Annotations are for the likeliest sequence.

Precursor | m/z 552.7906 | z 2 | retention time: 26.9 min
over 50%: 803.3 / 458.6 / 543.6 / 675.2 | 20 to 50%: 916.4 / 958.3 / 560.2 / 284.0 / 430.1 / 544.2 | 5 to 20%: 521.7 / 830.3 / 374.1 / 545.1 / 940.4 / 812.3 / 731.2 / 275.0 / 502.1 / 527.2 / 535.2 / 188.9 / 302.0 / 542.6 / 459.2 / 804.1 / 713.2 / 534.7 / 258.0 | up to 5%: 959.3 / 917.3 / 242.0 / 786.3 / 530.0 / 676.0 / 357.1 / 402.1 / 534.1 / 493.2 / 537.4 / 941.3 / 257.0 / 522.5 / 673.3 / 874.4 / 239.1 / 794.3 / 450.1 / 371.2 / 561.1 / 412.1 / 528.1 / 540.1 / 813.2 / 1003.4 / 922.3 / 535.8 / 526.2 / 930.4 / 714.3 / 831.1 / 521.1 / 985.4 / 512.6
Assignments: 275.0 y2 +KK; 502.1 y4 +QV; 830.3 b7; 958.3 b8 +K; 257.0 y2-H2O; 258.0 y2-NH3; 812.3 b7-H2O; 940.4 b8-H2O; 374.1 y3 or b3; 731.2 y6 or b6; 543.6 prec-H2O++; 831.1 b7 isotope; 959.3 b8 isotope
Putative IDs: {"EFPNDQVKK": "probable"}
PTMs: none | Chemical formula: C49H77N13O16 | Mass error: +5.0 ppm | Intensity explained: 28% | Bond coverage: 3 of 8 | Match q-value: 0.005 | Source protein: F-box only protein 44 (FBXO44, Q9H4M3) | Location: 116-124 | Measured neutral mass: 1103.567 Da | Order not shown by the fragments: E1-D5, Q6-V7

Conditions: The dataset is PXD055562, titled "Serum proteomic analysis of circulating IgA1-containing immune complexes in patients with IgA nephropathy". The biological material was derived from Homo sapiens. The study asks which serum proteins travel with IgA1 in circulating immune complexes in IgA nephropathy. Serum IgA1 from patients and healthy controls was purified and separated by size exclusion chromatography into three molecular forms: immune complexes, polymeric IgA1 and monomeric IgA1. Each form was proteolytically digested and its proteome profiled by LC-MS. Recorded for this sample: material: blood serum; extract: polymeric IgA1 fraction. Proteolysis: trypsin. The experiment used LTQ Orbitrap Velos as its mass spectrometer. Fragment masses are of low resolution, good to about 0.5 m/z.